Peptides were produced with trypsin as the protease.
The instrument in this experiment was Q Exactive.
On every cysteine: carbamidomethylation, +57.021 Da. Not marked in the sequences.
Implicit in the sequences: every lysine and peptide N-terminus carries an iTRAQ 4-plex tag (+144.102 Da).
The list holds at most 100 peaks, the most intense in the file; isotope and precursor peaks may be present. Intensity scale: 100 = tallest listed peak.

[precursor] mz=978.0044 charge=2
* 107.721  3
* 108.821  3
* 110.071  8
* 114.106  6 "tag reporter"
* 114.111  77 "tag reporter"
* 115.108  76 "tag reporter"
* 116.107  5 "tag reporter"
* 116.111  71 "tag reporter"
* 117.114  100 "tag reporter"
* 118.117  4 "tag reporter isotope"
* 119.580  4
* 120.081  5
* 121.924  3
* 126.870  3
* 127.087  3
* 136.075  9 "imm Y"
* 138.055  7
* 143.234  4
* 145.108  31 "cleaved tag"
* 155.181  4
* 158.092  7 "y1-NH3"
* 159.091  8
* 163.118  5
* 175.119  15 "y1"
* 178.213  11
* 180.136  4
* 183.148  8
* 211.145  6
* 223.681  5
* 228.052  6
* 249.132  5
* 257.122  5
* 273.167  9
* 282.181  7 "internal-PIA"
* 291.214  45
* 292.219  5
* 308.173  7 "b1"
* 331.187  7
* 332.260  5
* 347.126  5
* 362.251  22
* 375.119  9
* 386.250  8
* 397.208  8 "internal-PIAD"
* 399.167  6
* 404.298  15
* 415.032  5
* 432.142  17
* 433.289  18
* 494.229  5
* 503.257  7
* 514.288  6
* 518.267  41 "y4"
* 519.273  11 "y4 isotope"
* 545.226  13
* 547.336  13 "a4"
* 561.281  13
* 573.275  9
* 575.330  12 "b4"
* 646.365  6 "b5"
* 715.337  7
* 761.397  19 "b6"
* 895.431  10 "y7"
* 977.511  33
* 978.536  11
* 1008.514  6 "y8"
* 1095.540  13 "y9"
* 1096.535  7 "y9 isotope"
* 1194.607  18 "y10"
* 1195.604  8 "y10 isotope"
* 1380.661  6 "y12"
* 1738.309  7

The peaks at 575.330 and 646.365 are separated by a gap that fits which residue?
Peak-to-peak difference 71.035; matches alanine (A), residue mass 71.037.

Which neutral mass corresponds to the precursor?
1953.994 Da, which is the difference m/z − 1.00728 multiplied by 2.

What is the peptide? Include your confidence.
YGPIADVSIVYDQQSR
Confidence in the match: near certain, 99%

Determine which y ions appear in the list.
y1, y4, y7, y8, y9, y10 and y12.